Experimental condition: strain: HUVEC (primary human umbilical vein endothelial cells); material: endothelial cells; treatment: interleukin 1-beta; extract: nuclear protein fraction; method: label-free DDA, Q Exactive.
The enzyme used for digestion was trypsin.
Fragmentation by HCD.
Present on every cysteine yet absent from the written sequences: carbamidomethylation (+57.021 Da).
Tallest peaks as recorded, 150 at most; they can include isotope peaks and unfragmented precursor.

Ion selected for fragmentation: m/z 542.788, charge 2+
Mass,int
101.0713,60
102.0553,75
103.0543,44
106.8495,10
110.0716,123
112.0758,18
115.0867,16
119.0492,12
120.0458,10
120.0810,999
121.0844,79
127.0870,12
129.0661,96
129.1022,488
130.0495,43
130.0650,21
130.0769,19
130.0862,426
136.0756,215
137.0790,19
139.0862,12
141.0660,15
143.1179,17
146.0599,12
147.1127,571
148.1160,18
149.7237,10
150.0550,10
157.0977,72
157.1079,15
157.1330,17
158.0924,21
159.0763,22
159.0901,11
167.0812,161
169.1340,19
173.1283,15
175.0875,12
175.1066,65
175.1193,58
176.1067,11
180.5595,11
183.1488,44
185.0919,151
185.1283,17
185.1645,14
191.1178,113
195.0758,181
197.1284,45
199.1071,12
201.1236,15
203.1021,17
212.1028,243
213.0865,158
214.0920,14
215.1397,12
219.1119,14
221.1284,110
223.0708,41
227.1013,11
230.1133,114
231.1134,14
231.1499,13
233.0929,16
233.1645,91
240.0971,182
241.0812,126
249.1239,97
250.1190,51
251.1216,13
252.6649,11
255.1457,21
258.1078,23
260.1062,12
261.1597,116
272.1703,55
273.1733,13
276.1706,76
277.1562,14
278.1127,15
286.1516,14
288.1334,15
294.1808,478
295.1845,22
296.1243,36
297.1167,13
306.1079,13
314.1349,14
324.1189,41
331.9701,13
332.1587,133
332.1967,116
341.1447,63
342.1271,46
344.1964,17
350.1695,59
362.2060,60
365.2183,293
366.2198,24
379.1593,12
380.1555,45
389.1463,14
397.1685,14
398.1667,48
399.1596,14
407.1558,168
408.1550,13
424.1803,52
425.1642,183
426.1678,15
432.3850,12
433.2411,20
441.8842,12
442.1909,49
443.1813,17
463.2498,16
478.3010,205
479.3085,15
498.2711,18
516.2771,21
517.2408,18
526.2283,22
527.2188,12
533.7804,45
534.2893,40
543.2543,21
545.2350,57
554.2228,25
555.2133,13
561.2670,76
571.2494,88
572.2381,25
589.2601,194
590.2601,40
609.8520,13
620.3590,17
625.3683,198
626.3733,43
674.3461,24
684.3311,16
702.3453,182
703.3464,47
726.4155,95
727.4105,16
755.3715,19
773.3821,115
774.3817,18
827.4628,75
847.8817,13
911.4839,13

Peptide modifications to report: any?
None.

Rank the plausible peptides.
QETTFLAFK (99%)

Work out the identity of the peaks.
101.0713: a1
102.0553: imm E
120.0810: imm F
121.0844: imm F M+1
129.1022: y1-18
130.0862: y1-17
147.1127: y1
148.1160: y1 M+1
157.1330: int(LA-28)
175.1066: int(TT-28)
185.0919: int(TT-18)
185.1283: int(LA)
191.1178: int(AF-28)
203.1021: int(TT)
219.1119: int(AF)
221.1284: int(TF-28)
230.1133: a2
231.1134: int(TF-18)
233.1645: int(FL-28)
240.0971: b2-18
241.0812: b2-17
249.1239: int(TF)
258.1078: b2
261.1597: int(FL)
276.1706: y2-18
277.1562: y2-17
294.1808: y2
295.1845: y2 M+1
332.1587: int(TTF-18)
332.1967: int(FLA)
341.1447: b3-18
342.1271: b3-17
344.1964: int(TFL-18)
350.1695: int(TTF)
362.2060: int(TFL)
365.2183: y3
366.2198: y3 M+1
433.2411: int(TFLA)
442.1909: b4-18
478.3010: y4
479.3085: y4 M+1
533.7804: p-18(2+)
589.2601: b5-18
590.2601: b5-18 M+1
625.3683: y5
626.3733: y5 M+1
702.3453: b6-18
703.3464: b6-18 M+1
726.4155: y6
773.3821: b7-18
774.3817: b7-18 M+1
827.4628: y7

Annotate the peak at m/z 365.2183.
Peak m/z 365.2183 -> y3: the last 3 residues (AFK), charge 1+.

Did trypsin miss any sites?
None.

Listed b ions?
b2.

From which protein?
Integrator complex subunit 12 (INTS12, Q96CB8), residues 255 to 263.